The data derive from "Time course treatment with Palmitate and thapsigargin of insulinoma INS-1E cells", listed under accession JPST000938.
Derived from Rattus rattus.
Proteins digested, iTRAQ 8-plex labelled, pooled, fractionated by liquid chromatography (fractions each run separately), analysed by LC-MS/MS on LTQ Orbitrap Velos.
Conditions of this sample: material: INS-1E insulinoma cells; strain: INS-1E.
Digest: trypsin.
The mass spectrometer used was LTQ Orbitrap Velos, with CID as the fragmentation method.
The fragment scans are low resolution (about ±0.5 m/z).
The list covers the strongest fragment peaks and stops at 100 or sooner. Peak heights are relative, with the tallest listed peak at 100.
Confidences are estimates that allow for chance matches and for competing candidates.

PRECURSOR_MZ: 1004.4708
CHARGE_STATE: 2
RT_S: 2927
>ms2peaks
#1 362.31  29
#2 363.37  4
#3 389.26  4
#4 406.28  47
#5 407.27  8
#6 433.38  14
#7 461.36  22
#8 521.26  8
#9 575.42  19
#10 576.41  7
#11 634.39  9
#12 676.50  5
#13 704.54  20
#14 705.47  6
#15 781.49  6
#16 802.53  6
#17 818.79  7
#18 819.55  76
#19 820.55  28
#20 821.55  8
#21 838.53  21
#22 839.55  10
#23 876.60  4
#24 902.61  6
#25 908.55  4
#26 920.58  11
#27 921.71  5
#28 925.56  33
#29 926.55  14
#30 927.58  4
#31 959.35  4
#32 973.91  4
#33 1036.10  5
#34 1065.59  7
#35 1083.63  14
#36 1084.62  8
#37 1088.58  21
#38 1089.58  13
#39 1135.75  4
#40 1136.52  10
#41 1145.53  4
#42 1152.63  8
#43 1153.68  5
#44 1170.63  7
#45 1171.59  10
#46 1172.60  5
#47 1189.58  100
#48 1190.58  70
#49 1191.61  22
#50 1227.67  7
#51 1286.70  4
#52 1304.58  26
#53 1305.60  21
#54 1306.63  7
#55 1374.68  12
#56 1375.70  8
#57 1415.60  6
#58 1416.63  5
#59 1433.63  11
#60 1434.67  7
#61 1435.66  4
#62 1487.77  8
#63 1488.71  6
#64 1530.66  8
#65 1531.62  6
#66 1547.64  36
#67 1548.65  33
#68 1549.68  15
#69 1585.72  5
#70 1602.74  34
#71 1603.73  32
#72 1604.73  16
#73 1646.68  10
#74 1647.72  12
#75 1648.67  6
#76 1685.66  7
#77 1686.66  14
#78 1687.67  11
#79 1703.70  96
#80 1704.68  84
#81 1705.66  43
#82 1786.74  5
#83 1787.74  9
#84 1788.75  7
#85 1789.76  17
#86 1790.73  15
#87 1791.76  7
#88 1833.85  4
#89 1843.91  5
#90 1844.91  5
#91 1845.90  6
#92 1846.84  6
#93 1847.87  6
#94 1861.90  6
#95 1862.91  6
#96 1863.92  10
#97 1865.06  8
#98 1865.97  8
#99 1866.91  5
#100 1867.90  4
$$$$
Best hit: [iTRAQ8plex]-GVNEDTYSGFLDC[Carbamidomethyl]AR
Estimated confidence: 99%
Alternative assignments: n/a
Modified residues: an iTRAQ 8-plex tag on the N-terminus and carbamidomethylation on C13 | Formula: C78[13C]7H130N23[15N]O30S | Calculated monoisotopic mass: 2006.9311 Da | Explained intensity: 65% | Cleavages seen: 13 of 14 | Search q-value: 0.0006 | Neutral mass: 2006.927 Da | Stretches of unproven order: C13-A14
Labelled peaks: b1+ at 362.31, b1+ 13C at 363.37, y3-NH3+ at 389.26, y3+ at 406.28, y3+ 13C at 407.27, a2+ at 433.38, b2+ at 461.36, y4+ at 521.26, b3+ at 575.42, b3+ 13C at 576.41, y5+ at 634.39, a4+ at 676.50, b4+ at 704.54, b4+ 13C at 705.47, y6+ at 781.49, b5-NH3+ at 802.53, b5+ at 819.55, b5+ 13C at 820.55, y7+ at 838.53, y7+ 13C at 839.55, b6-H2O+ at 902.61, y8-NH3+ at 908.55, b6+ at 920.58, b6+ 13C at 921.71, y8+ at 925.56, y8+ 13C at 926.55, b7-H2O+ at 1065.59, b7+ at 1083.63, b7+ 13C at 1084.62, y9+ at 1088.58, y9+ 13C at 1089.58, b8-H2O+ at 1152.63, b8+ at 1170.63, y10-H2O+ at 1171.59, y10+ at 1189.58, y10+ 13C at 1190.58, b9+ at 1227.67, y11-H2O+ at 1286.70, y11+ at 1304.58, y11+ 13C at 1305.60, b10+ at 1374.68, b10+ 13C at 1375.70, y12-H2O+ at 1415.60, y12+ at 1433.63, y12+ 13C at 1434.67, b11+ at 1487.77, b11+ 13C at 1488.71, y13-NH3+ at 1530.66, y13-NH3+ 13C at 1531.62, y13+ at 1547.64, y13+ 13C at 1548.65, b12-NH3+ at 1585.72, b12+ at 1602.74, b12+ 13C at 1603.73, y14+ at 1646.68, y14+ 13C at 1647.72, b14+ at 1833.85